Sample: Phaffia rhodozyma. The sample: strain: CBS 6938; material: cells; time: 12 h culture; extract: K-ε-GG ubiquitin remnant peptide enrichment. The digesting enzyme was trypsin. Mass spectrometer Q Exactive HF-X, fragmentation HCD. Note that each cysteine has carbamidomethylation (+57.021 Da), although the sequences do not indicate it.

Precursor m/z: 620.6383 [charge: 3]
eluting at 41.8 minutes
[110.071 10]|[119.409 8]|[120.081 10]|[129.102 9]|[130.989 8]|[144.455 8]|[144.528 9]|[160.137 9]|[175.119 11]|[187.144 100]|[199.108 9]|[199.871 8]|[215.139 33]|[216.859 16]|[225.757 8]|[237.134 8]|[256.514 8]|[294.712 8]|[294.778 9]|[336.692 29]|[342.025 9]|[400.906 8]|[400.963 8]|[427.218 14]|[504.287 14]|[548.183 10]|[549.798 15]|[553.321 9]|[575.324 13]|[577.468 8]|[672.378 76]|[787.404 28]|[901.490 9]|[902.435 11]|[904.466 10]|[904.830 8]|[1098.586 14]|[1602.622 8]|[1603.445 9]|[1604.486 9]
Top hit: TLTSDEDPTIDPASK(+114.04)R (0.90)
Calculated mass: 1858.8908 Da
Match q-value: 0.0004
From protein: Holocytochrome c-type synthase (A0A0F7SRS2)
Position in protein: 169-184
Taxon: Phaffia rhodozyma
Observed mass: 1858.893 Da
Assignments: 175.119: y1, 187.144: a2, 199.108: PT internal, 215.139: b2, 336.692: y5²⁺, 427.218: DPTI internal, 504.287: y3, 549.798: y9²⁺, 575.324: y4, 672.378: y5, 787.404: y6, 1098.586: y9